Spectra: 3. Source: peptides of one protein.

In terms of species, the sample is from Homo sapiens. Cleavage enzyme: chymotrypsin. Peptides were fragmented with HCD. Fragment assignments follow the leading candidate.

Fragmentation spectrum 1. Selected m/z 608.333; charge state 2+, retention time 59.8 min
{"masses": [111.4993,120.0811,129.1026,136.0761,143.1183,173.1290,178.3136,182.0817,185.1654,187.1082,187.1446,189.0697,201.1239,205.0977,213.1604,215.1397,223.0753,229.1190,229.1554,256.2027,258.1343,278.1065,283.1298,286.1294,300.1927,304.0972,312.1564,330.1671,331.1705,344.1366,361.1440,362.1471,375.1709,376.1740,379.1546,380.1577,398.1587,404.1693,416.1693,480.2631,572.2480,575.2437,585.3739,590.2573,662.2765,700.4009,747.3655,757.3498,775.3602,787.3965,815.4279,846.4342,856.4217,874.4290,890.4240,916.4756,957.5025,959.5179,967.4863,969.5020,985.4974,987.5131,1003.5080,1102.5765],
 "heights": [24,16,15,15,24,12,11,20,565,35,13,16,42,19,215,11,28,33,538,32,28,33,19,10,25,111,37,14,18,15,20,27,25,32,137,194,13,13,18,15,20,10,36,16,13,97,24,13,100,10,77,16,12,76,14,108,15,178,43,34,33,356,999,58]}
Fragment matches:
229.1554,y2
585.3739,y5
700.4009,y6
815.4279,y7
916.4756,y8
1003.5080,y9
1102.5765,y10
213.1604,b2
300.1927,b3
787.3965,b7
874.4290,b8
987.5131,b9
985.4974,y9-H2O
856.4217,b8-H2O
969.5020,b9-H2O
185.1654,a2
846.4342,a8
959.5179,a9
173.1290,SL-CO internal
187.1082,VS internal
201.1239,SL internal
Top hit: LVSTDDRSLPL
Estimated confidence: confident, 99%

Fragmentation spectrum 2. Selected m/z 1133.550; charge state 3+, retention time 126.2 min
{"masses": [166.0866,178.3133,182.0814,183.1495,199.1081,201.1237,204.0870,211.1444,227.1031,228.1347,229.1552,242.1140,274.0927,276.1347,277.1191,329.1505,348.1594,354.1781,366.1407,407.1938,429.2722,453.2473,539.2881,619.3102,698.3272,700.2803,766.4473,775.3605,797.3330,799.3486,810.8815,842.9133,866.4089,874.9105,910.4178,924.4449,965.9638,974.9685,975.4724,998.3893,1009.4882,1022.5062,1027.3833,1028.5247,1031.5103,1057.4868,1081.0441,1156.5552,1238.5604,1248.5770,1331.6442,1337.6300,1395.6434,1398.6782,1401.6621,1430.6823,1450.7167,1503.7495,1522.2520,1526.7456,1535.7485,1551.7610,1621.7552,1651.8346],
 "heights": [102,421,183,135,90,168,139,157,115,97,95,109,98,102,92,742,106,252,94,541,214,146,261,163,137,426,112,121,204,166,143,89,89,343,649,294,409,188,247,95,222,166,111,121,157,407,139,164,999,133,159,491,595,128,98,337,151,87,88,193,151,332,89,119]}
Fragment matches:
182.0814,y1
329.1505,y2
539.2881,y4
1238.5604,y10
1337.6300,y11
1450.7167,y12
1551.7610,y13
201.1237,b2
348.1594,b3
975.4724,b9
1248.5770,b12
1395.6434,b13
698.3272,b13²⁺
775.3605,b15²⁺
810.8815,b16²⁺
874.9105,b17²⁺
924.4449,b18²⁺
974.9685,b19²⁺
1031.5103,b20²⁺
1081.0441,b21²⁺
1430.6823,b27²⁺
1535.7485,b29²⁺
1331.6442,b13-CH4SO
965.9638,b19-H2O²⁺
1022.5062,b20-H2O²⁺
1526.7456,b29-H2O²⁺
183.1495,PI-CO internal
199.1081,EP-CO internal
211.1444,PI internal
227.1031,EP internal
228.1347,QV internal
277.1191,EF internal
354.1781,PGAQ internal
453.2473,PGAQV internal
700.2803,PDKDDE internal
Top hit: LSM[Oxidation]PM[Oxidation]GGRIGSEFPGAQVTIVPDKDDEPIFY
Estimated confidence: confident, 99%

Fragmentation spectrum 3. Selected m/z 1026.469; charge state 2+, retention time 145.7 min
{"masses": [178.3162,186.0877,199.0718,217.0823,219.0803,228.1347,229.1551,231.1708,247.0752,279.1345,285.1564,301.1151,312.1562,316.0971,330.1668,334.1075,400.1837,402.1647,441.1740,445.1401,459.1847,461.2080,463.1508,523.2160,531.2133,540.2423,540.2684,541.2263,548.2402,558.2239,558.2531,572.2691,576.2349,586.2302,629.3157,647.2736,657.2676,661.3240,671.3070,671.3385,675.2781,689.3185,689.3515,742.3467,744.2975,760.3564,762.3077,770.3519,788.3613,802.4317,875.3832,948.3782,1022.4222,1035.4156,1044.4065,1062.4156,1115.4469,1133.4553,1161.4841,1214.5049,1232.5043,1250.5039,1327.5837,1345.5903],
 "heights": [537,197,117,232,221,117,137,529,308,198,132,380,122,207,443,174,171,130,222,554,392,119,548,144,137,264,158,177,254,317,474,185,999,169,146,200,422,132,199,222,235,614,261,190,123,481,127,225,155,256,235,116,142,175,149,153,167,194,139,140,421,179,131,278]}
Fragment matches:
231.1708,y2
689.3515,y7
802.4317,y8
247.0752,b2
334.1075,b3
463.1508,b4
576.2349,b5
689.3185,b6
760.3564,b7
875.3832,b8
1035.4156,b9
1250.5039,b12
671.3385,y7-H2O
316.0971,b3-H2O
445.1401,b4-H2O
558.2239,b5-H2O
671.3070,b6-H2O
742.3467,b7-H2O
1232.5043,b12-H2O
1345.5903,b13-H2O
219.0803,a2
548.2402,a5
661.3240,a6
186.0877,GQ internal
199.0718,SE-H2O internal
217.0823,SE internal
228.1347,QV internal
285.1564,GQV internal
301.1151,DGQ internal
312.1562,SEL-H2O internal
330.1668,SEL internal
400.1837,DGQV internal
402.1647,TDGQ internal
461.2080,MSEL internal
Top hit: DMSELLADC[Carbamidomethyl]GGTIGTDGQVL
Estimated confidence: confident, 99%

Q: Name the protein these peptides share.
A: FRAS1-related extracellular matrix protein 2 (FREM2, Q5SZK8).